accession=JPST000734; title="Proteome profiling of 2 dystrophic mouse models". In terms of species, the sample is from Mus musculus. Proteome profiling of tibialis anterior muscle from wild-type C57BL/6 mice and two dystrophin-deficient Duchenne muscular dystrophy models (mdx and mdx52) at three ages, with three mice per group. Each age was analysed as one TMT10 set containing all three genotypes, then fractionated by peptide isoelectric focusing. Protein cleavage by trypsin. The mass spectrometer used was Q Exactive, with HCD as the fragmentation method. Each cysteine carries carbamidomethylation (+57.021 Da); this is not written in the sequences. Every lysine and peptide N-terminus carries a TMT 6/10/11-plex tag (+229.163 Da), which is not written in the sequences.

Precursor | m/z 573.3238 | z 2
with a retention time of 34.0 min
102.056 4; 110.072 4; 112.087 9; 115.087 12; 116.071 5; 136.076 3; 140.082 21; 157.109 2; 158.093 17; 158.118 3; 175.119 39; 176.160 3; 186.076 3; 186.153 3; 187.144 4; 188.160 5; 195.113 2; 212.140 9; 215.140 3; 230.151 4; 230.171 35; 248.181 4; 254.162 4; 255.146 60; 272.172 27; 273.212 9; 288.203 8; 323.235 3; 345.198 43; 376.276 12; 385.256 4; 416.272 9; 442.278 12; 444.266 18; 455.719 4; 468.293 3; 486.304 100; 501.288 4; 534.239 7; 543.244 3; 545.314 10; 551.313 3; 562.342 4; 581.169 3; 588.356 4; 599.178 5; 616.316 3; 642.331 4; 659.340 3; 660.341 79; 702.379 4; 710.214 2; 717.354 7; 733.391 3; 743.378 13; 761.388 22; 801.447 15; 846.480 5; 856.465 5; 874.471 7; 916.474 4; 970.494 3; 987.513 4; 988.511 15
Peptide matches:
- DVTDTLPR [99%]
Modified residues: only the fixed ones; Elemental formula: C46[13C]4H85N12[15N]O17; Theoretical neutral mass: 1144.6291 Da; Mass error: +3.4 ppm; Share of listed intensity explained: 72%; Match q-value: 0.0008; Source protein: Cytochrome b5 reductase 4 (Cyb5r4, Q3TDX8); Location: 162-169; Species: Mus musculus; Stretches of unproven order: none
Assigned peaks: 175.119 [y1], 272.172 [y2], 385.256 [y3], 486.304 [y4], 702.379 [y6], 801.447 [y7], 345.198 [b1], 444.266 [b2], 545.314 [b3], 660.341 [b4], 761.388 [b5], 874.471 [b6], 157.109 [y1-H2O], 158.093 [y1-NH3], 254.162 [y2-H2O], 255.146 [y2-NH3], 468.293 [y4-H2O], 642.331 [b4-H2O], 743.378 [b5-H2O], 856.465 [b6-H2O], 416.272 [a2], 733.391 [a5], 846.480 [a6], 187.144 [TL-CO internal], 215.140 [TL internal], 112.087 [R-NH3 immonium], 230.171 [cleaved tag]